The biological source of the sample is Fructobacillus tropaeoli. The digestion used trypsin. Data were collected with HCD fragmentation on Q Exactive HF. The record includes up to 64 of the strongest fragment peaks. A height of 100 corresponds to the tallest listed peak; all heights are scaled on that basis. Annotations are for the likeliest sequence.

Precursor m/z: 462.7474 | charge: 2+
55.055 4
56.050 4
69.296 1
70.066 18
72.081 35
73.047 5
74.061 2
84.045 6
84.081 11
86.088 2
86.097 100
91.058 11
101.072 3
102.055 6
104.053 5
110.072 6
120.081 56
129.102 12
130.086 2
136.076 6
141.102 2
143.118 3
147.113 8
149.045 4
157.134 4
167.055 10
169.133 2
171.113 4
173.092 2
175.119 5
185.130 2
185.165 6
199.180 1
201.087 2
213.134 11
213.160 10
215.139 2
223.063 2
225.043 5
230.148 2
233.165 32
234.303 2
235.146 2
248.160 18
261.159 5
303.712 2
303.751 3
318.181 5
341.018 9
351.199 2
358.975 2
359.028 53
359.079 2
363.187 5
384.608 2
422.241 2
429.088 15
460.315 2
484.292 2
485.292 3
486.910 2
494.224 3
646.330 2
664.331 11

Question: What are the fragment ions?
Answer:
74.061  immonium T
84.081  immonium K-NH3
86.097  immonium L/I
104.053  immonium M
120.081  immonium F
129.102  y1-H2O
130.086  y1-NH3
143.118  internal GL-CO
147.113  y1
171.113  internal GL
230.148  y2-H2O
233.165  a2
248.160  y2
261.159  b2
318.181  b3
363.187  y3
494.224  y4
646.330  y6-H2O
664.331  y6

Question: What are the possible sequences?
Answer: {"LFGLMDTK": "secure"}

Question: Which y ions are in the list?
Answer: y1, y2, y3, y4 and y6.

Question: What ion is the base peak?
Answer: The annotation at m/z 86.097 is immonium L/I, which stands for the immonium ion of leucine or isoleucine.

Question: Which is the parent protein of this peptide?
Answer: Amino acid ABC transporter periplasmic protein (glnH, A0A3F3H9I2), residues 61 to 68 (other genes whose proteins hold it: 2).

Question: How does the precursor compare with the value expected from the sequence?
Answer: Theoretical m/z 462.7466; mass error +1.7 ppm.